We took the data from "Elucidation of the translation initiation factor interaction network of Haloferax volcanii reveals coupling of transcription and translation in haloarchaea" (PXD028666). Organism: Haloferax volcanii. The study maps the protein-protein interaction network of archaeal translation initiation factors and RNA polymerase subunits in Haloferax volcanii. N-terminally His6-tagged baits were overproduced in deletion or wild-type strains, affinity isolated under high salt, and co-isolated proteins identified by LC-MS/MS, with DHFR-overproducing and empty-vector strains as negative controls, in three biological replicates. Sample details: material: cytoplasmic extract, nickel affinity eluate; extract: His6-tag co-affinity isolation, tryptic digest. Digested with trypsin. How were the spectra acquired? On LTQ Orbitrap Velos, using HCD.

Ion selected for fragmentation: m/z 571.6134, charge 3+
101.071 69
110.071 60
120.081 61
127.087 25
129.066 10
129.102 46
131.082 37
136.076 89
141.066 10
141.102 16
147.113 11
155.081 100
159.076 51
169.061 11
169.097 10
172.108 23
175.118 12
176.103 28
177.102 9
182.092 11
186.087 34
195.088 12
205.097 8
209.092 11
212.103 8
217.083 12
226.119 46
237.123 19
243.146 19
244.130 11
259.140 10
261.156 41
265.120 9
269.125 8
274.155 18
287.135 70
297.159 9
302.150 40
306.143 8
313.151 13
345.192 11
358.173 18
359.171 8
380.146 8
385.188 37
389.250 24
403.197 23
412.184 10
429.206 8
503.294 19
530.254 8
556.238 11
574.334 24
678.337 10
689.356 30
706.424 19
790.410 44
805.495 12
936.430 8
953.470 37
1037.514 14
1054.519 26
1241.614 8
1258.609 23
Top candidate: TGQAPGFTYTDANKNK
Assignment confidence: very strong
PTMs: none; Chemical formula: C74H113N21O26; Precursor mass error: +1.1 ppm; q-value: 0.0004; Protein match: Cytochrome c (CYCS, P00004); Observed mass: 1711.818 Da; Residues the ladder does not order: T1-G2, G6-F7
Annotated peaks:
mz,ion
101.071,Q immonium
120.081,F immonium
127.087,internal-PG-28
129.102,y(1)-18
131.082,y(2)(2+)
136.076,Y immonium
141.066,b(2)-18
141.102,internal-AP-28
147.113,y(1)
155.081,internal-PG
159.076,b(2)
169.097,internal-AP
177.102,internal-GF-28
186.087,internal-GQ
205.097,internal-GF
217.083,internal-TD
226.119,internal-APG
237.123,internal-TY-28
243.146,y(2)-18
244.130,y(2)-17
259.140,a(3)
261.156,y(2)
265.120,internal-TY
269.125,b(3)-18
287.135,b(3)
302.150,internal-PGF
306.143,internal-GFT
358.173,b(4)
380.146,internal-YTD
389.250,y(3)
403.197,internal-PGFT
412.184,internal-FTY
503.294,y(4)
574.334,y(5)
678.337,y(12)(2+)
689.356,y(6)
790.410,y(7)
953.470,y(8)
1054.519,y(9)
1258.609,y(11)